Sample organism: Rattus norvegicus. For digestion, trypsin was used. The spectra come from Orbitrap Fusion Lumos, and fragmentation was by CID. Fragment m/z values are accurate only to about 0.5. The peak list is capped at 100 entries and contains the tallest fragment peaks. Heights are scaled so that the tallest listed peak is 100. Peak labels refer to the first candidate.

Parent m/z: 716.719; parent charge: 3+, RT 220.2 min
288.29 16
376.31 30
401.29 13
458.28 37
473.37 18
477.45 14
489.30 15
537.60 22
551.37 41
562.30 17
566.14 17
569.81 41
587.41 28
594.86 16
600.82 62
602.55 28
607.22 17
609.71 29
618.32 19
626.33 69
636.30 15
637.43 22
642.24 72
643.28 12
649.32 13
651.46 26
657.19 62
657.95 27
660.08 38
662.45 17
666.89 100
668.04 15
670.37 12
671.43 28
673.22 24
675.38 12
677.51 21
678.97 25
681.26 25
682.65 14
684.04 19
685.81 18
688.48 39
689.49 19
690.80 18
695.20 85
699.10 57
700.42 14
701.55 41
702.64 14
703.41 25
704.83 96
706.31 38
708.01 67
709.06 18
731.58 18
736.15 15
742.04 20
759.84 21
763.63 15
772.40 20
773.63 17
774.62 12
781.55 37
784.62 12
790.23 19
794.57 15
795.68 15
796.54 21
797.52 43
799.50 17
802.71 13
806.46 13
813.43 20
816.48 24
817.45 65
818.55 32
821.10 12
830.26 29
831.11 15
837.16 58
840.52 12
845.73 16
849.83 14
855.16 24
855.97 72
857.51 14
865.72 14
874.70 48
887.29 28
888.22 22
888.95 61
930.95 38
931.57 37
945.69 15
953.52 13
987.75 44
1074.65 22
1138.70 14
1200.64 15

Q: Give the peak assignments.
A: 817.45 is y7, 600.82 is b9-18^2+, 837.16 is b13-18^2+, 874.70 is b14^2+, 987.75 is b16^2+, 688.48 is y6, 930.95 is b15^2+, 458.28 is y4, 781.55 is b12^2+, 818.55 is y7 13C, 602.55 is y11^2+, 671.43 is y6-17, 587.41 is y5, 703.41 is b4, 816.48 is b5, 1074.65 is y10 or b7, 689.49 is y6 13C, 288.29 is y2, 945.69 is b6, 401.29 is y3

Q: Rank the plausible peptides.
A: [TMT6plex]-LISC[Carbamidomethyl]IEEGSLETEGLLR (0.99)

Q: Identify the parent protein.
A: Rho GTPase-activating protein 18 (Arhgap18, A6JPF6), residues 351 to 367.